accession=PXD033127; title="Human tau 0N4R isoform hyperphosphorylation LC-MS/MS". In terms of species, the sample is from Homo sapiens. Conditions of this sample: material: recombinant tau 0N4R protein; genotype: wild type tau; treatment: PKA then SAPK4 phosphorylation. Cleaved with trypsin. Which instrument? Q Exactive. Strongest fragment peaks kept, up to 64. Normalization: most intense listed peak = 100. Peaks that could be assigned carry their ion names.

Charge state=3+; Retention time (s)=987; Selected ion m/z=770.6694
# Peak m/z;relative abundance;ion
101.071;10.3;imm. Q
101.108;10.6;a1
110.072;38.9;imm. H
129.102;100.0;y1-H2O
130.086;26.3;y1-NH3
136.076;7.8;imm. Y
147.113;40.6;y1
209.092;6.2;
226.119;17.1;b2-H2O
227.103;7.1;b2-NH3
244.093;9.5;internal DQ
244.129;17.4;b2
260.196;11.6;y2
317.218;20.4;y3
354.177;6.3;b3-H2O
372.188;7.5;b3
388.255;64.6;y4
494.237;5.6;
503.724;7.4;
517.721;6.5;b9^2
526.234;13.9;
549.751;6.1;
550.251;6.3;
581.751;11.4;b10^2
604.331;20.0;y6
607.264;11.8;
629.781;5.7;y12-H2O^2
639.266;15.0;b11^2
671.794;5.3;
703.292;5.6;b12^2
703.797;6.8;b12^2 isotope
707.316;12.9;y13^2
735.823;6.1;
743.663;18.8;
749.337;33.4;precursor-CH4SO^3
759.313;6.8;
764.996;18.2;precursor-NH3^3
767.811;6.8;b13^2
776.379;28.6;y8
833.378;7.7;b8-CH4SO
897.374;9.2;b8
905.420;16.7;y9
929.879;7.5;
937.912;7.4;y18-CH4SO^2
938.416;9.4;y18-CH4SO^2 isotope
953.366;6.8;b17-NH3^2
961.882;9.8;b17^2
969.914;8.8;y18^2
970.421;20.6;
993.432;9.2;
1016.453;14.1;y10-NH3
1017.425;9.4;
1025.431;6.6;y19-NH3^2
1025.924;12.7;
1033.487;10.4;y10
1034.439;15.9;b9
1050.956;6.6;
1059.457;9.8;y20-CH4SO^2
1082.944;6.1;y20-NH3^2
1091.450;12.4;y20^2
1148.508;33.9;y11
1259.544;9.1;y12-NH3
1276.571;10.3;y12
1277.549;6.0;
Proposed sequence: KDQGGYTM[+15.9949]HQDQEGDTDAGLK, near certain, 99%
PTMs: oxidation on M8 | Elemental formula: C93H144N28O39S | Theoretical neutral mass: 2308.9866 Da | Error: -0.1 ppm | Bonds covered: 14 of 20 | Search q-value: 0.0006 | Source protein: Microtubule-associated protein tau (MAPT, P10636) | Residues: 24-44 | Residues whose order the peaks leave open: G4-M8, G14-D15, T16-D17